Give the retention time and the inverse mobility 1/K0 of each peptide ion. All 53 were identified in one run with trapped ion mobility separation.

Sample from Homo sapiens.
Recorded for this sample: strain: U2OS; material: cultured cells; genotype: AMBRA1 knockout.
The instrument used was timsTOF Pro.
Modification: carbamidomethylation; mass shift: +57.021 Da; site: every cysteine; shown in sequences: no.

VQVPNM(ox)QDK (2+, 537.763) RT 4.9 min; 1/K0 = 0.861
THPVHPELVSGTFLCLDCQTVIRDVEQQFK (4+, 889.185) RT 32.6 min; 1/K0 = 1.080
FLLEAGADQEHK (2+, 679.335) RT 13.5 min; 1/K0 = 1.029
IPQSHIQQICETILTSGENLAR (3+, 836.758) RT 27.5 min; 1/K0 = 0.995
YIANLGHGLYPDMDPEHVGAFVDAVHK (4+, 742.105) RT 26.5 min; 1/K0 = 0.989
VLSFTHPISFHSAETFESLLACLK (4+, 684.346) RT 34.6 min; 1/K0 = 0.955
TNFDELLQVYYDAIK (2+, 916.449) RT 37.0 min; 1/K0 = 1.135
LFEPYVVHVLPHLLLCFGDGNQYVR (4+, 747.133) RT 37.2 min; 1/K0 = 0.983
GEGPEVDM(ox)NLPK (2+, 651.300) RT 11.8 min; 1/K0 = 0.962
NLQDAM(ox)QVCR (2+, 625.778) RT 7.0 min; 1/K0 = 0.916
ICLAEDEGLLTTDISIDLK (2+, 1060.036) RT 32.1 min; 1/K0 = 1.236
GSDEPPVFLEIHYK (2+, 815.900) RT 22.8 min; 1/K0 = 1.061
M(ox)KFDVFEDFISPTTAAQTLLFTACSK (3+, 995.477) RT 38.4 min; 1/K0 = 1.081
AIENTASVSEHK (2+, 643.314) RT 4.0 min; 1/K0 = 0.954
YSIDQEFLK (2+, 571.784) RT 19.8 min; 1/K0 = 0.904
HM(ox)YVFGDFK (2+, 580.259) RT 16.1 min; 1/K0 = 0.929
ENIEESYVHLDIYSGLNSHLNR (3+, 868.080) RT 24.2 min; 1/K0 = 1.093
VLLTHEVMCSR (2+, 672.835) RT 12.5 min; 1/K0 = 0.958
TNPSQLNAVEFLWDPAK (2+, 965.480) RT 30.5 min; 1/K0 = 1.172
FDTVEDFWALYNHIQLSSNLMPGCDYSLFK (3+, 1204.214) RT 40.9 min; 1/K0 = 1.115
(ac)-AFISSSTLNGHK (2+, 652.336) RT 21.8 min; 1/K0 = 0.969
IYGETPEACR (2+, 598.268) RT 7.9 min; 1/K0 = 0.903
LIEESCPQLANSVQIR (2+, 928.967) RT 19.8 min; 1/K0 = 1.128
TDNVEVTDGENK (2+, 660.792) RT 4.7 min; 1/K0 = 0.930
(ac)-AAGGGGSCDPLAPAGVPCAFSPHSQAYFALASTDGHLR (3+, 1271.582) RT 29.5 min; 1/K0 = 1.206
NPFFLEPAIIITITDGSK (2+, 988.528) RT 39.5 min; 1/K0 = 1.163
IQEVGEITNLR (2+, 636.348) RT 17.3 min; 1/K0 = 0.954
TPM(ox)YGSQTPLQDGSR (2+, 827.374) RT 11.3 min; 1/K0 = 1.043
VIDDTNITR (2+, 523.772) RT 8.7 min; 1/K0 = 0.856
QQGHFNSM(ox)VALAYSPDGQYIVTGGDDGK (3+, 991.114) RT 21.3 min; 1/K0 = 1.041
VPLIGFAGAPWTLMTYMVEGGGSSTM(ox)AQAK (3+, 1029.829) RT 42.5 min; 1/K0 = 1.203
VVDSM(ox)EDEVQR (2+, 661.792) RT 5.3 min; 1/K0 = 0.933
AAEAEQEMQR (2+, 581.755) RT 1.5 min; 1/K0 = 0.875
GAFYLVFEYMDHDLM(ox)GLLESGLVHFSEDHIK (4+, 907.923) RT 46.8 min; 1/K0 = 1.096
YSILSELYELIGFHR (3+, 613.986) RT 41.5 min; 1/K0 = 0.892
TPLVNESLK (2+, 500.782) RT 12.6 min; 1/K0 = 0.862
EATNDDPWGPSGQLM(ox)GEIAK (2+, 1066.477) RT 20.1 min; 1/K0 = 1.192
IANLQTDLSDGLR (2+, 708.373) RT 20.2 min; 1/K0 = 1.023
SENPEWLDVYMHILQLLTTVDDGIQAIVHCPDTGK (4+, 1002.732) RT 47.0 min; 1/K0 = 1.121
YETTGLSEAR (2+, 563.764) RT 8.2 min; 1/K0 = 0.888
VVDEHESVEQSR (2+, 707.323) RT 3.4 min; 1/K0 = 0.968
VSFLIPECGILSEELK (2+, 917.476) RT 32.0 min; 1/K0 = 1.141
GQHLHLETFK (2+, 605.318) RT 10.2 min; 1/K0 = 0.929
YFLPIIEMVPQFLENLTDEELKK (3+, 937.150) RT 47.0 min; 1/K0 = 1.111
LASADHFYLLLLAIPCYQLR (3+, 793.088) RT 38.8 min; 1/K0 = 1.058
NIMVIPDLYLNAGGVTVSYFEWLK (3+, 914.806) RT 42.8 min; 1/K0 = 1.156
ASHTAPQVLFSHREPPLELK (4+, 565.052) RT 18.8 min; 1/K0 = 0.873
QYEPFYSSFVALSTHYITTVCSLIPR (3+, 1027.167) RT 43.3 min; 1/K0 = 1.089
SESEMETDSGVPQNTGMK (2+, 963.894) RT 11.2 min; 1/K0 = 1.132
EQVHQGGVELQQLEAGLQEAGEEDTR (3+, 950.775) RT 24.5 min; 1/K0 = 1.024
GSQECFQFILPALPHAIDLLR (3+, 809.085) RT 37.7 min; 1/K0 = 0.955
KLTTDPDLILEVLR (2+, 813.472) RT 30.3 min; 1/K0 = 1.071
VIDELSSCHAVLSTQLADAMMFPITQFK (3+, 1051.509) RT 36.7 min; 1/K0 = 1.092